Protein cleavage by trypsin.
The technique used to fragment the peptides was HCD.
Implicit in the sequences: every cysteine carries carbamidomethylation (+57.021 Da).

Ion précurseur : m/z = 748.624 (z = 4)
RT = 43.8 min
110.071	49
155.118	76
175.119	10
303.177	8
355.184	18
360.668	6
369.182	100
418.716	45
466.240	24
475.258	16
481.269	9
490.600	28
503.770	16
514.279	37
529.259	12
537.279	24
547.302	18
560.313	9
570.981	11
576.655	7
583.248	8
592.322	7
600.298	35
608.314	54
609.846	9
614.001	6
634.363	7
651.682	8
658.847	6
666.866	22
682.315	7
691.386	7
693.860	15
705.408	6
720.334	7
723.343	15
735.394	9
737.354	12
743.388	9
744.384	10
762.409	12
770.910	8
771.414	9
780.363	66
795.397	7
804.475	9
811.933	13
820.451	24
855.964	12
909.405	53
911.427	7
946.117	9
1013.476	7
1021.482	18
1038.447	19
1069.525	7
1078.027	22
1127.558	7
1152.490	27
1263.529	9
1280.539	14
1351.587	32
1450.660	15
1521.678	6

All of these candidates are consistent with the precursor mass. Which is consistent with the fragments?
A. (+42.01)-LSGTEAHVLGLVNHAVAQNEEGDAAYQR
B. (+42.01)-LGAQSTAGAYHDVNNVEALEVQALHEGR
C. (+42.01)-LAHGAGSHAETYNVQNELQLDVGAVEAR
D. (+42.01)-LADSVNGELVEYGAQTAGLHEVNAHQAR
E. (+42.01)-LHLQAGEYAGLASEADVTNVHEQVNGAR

The answer is A. Matched b and y fragment ions: 21 for A, 3 for B, 6 for C, 3 for D and 3 for E.

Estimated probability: 0.90
Assigned peaks: {"780.36": "y7", "608.31": "y5", "909.41": "y8", "110.07": "Imm-H", "1351.59": "y12", "1152.49": "y10", "466.24": "y3", "537.28": "y4", "1078.03": "y20^2", "1038.45": "y9", "1021.48": "y19^2", "1450.66": "y13", "723.34": "y6", "1280.54": "y11", "811.93": "b16-H2O^2", "762.41": "b15-H2O^2", "175.12": "y1", "771.41": "b15^2", "1263.53": "y11-NH3", "946.12": "y27^3", "303.18": "y2", "1127.56": "y21^2", "720.33": "b7-H2O", "795.40": "b23^3", "1069.53": "y20-NH3^2", "1521.68": "y14", "360.67": "b7-H2O^2", "614.00": "b18^3", "658.85": "b13-NH3^2"}